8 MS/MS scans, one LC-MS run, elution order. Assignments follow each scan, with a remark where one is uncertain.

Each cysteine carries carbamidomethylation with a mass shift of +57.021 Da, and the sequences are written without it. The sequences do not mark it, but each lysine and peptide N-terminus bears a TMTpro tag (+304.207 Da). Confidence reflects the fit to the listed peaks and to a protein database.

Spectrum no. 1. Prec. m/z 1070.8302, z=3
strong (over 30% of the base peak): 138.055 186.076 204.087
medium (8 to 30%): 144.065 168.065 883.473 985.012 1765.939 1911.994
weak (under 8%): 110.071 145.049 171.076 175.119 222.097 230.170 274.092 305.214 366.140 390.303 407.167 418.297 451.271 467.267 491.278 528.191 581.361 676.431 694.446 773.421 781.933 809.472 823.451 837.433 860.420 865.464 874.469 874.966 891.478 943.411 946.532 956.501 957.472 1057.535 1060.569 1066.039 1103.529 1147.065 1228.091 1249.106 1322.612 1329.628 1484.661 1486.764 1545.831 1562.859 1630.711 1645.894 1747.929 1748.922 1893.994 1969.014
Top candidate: LYLDHNN[Glycan:HexNAc5Hex3Fuc1]LTR (90%)
Identified fragments: y1 +R at 175.12 | b1 +L at 418.30 | b2 +Y at 581.36 | b3 +L at 694.45 | b4 +D at 809.47 | b5 +H at 946.53 | b6 +N at 1060.57 | b3-H2O at 676.43 | a1 at 390.30 | HexNAc fragment at 138.06 | HexNAc fragment at 144.07 | HexNAc-2H2O at 168.07 | HexNAc-H2O at 186.08 | HexNAc at 204.09 | HexHexNAc at 366.14 | Hex2HexNAc at 528.19 | Y0^2 at 781.93 | Y1^2 at 883.47 | Y1+Fuc^2 at 956.50 | Y2^2 at 985.01 | Y3^2 at 1066.04 | Y4^2 at 1147.07 | Y5^2 at 1228.09 | Y0 at 1562.86 | Y1 at 1765.94 | Y1+Fuc at 1911.99 | Y2 at 1969.01 | Imm-H at 110.07 | whole tag at 305.21

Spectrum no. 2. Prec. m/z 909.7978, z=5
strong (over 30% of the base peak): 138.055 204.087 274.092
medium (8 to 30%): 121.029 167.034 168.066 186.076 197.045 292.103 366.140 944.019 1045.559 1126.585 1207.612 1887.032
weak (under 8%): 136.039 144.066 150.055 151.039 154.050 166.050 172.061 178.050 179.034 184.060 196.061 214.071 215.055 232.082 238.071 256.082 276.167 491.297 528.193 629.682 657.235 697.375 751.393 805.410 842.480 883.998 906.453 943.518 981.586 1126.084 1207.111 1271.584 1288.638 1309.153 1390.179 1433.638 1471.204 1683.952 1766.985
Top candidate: KEDALN[Glycan:HexNAc5Hex6NeuAc3]ETR (90%)
Identified fragments: y2 +TR at 276.17 | b3 +KED at 981.59 | b3^2 at 491.30 | HexNAc fragment at 138.06 | HexNAc fragment at 144.07 | HexNAc-2H2O at 168.07 | HexNAc-H2O at 186.08 | HexNAc at 204.09 | NeuAc-H2O at 274.09 | NeuAc at 292.10 | HexHexNAc at 366.14 | Hex2HexNAc at 528.19 | Y1^3 at 629.68 | HexHexNAcNeuAc at 657.24 | Y2^3 at 697.38 | Y3^3 at 751.39 | Y4^3 at 805.41 | Y0^2 at 842.48 | Y1^2 at 944.02 | Y2^2 at 1045.56 | Y3^2 at 1126.59 | Y4^2 at 1207.61 | Y5^2 at 1288.64 | Y0 at 1683.95 | Y1 at 1887.03

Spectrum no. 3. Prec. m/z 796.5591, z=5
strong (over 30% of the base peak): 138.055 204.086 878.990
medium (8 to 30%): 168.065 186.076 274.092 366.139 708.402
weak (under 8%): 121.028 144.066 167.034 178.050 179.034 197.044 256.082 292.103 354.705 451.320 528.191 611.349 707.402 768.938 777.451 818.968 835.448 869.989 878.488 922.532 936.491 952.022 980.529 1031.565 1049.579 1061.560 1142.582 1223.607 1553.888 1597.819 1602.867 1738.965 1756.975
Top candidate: GGN[Glycan:HexNAc5Hex6Fuc1NeuAc1]VTLPCK (90%)
Identified fragments: y1 +K at 451.32 | y2 +C at 611.35 | y3 +P at 708.40 | y3^2 at 354.71 | y5 +TL at 922.53 | HexNAc fragment at 138.06 | HexNAc fragment at 144.07 | HexNAc-2H2O at 168.07 | HexNAc-H2O at 186.08 | HexNAc at 204.09 | NeuAc-H2O at 274.09 | NeuAc at 292.10 | HexHexNAc at 366.14 | Hex2HexNAc at 528.19 | Y0^2 at 777.45 | Y1^2 at 878.99 | Y1+Fuc^2 at 952.02 | Y2^2 at 980.53 | Y3^2 at 1061.56 | Y4^2 at 1142.58 | Y5^2 at 1223.61 | Y0 at 1553.89 | Y1 at 1756.98

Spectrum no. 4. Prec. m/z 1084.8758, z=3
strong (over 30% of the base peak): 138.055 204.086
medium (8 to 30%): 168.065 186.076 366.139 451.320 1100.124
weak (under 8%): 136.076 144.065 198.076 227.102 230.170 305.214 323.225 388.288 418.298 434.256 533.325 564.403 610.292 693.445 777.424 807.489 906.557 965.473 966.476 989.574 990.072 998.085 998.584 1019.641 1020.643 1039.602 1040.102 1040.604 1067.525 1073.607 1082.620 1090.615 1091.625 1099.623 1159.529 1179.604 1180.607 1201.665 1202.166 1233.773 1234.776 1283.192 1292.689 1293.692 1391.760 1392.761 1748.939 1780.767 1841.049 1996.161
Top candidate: EVN[Glycan:HexNAc3Hex4]DTLLVNELK (90%)
Identified fragments: y1 +K at 451.32 | y2 +L at 564.40 | y3 +E at 693.45 | y4 +N at 807.49 | y5 +V at 906.56 | y6 +L at 1019.64 | y8 +TL at 1233.77 | b1 +E at 434.26 | b2 +V at 533.33 | HexNAc fragment at 138.06 | HexNAc fragment at 144.07 | HexNAc-2H2O at 168.07 | HexNAc-H2O at 186.08 | HexNAc at 204.09 | HexHexNAc at 366.14 | Y0^2 at 998.09 | Y1^2 at 1099.62 | whole tag at 305.21 | Y0^2 M+1 at 998.58 | y6 M+1 at 1020.64 | y8 M+1 at 1234.78

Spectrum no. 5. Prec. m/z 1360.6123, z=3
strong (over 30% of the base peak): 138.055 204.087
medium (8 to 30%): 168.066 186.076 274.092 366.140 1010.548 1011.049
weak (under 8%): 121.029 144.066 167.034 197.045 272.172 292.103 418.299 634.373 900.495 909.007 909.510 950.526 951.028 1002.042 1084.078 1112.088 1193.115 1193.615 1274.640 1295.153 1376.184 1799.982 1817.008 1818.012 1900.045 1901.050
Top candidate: ITDIENGSLANIPR plus an N-glycan near 2263 Da; its composition is open (90%)
Identified fragments: y2 +PR at 272.17 | b1 +I at 418.30 | b3 +TD at 634.37 | HexNAc fragment at 138.06 | HexNAc fragment at 144.07 | HexNAc-2H2O at 168.07 | HexNAc-H2O at 186.08 | HexNAc at 204.09 | NeuAc-H2O at 274.09 | NeuAc at 292.10 | HexHexNAc at 366.14 | Y0^2 at 909.01 | Y1^2 at 1010.55 | Y2^2 at 1112.09 | Y3^2 at 1193.12 | Y0 at 1817.01 | Y0^2 M+1 at 909.51 | Y1^2 M+1 at 1011.05 | Y3^2 M+1 at 1193.62 | Y0 M+1 at 1818.01

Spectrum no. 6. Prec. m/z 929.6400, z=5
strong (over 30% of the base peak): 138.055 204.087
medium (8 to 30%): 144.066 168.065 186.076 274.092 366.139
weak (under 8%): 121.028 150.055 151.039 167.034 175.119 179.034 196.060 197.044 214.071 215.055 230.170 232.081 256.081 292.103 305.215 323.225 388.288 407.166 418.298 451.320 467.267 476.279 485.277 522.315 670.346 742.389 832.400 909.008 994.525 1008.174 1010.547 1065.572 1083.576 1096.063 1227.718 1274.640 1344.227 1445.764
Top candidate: no reliable match

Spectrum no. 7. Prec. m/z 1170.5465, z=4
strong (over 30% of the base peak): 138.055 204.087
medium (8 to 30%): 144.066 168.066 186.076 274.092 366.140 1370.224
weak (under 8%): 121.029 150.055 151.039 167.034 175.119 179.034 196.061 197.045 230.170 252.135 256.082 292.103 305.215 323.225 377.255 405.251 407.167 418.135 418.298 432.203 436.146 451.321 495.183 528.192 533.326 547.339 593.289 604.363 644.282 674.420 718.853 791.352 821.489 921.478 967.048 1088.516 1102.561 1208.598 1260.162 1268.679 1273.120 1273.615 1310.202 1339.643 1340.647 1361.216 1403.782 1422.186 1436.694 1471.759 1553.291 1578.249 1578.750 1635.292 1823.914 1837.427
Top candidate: LDAPTNLQFVNETDSTVLVR with an N-glycan of about 2143 Da, composition not settled (90%)
Identified fragments: y1 +R at 175.12 | y6 at 674.42 | b1 +L at 418.30 | b2 +D at 533.33 | b3 +A at 604.36 | b10 at 1403.78 | HexNAc fragment at 138.06 | HexNAc fragment at 144.07 | HexNAc-2H2O at 168.07 | HexNAc-H2O at 186.08 | HexNAc at 204.09 | HexHexNAc at 366.14 | Hex2HexNAc at 528.19 | Y0^2 at 1268.68 | Y1^2 at 1370.22 | Y2^2 at 1471.76 | whole tag at 305.22

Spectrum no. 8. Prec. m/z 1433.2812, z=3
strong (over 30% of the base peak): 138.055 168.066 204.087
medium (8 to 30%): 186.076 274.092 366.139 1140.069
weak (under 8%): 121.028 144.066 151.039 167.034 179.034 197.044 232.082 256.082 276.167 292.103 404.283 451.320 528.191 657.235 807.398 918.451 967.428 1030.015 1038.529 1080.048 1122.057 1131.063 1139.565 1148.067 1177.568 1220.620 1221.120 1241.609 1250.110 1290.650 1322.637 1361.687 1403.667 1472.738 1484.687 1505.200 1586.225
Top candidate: VCQDCPLLAPLNDTR carrying about 2222 Da of N-glycan of unsettled composition (90%)
Identified fragments: y2 +TR at 276.17 | b1 +V at 404.28 | b4 +CQD at 807.40 | b5 +C at 967.43 | b7 +PL at 1177.57 | b8 +L at 1290.65 | b9 +A at 1361.69 | HexNAc fragment at 138.06 | HexNAc fragment at 144.07 | HexNAc-2H2O at 168.07 | HexNAc-H2O at 186.08 | HexNAc at 204.09 | NeuAc-H2O at 274.09 | NeuAc at 292.10 | HexHexNAc at 366.14 | Hex2HexNAc at 528.19 | HexHexNAcNeuAc at 657.24 | Y0^2 at 1038.53 | Y1^2 at 1140.07 | Y2^2 at 1241.61 | Y3^2 at 1322.64 | Y4^2 at 1403.67 | Y5^2 at 1484.69

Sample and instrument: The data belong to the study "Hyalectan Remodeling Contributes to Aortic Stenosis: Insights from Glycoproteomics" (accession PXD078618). The origin of the sample is Homo sapiens. Sample details: material: aortic valve leaflet; extract: guanidine HCl extract, glycopeptide enriched (HILIC-Z); multiplexed groups: control valve, noncalcified and calcified regions of diseased valve, pooled reference. Proteins were subjected to digestion with trypsin. MS/MS on Orbitrap Ascend, fragmentation by HCD.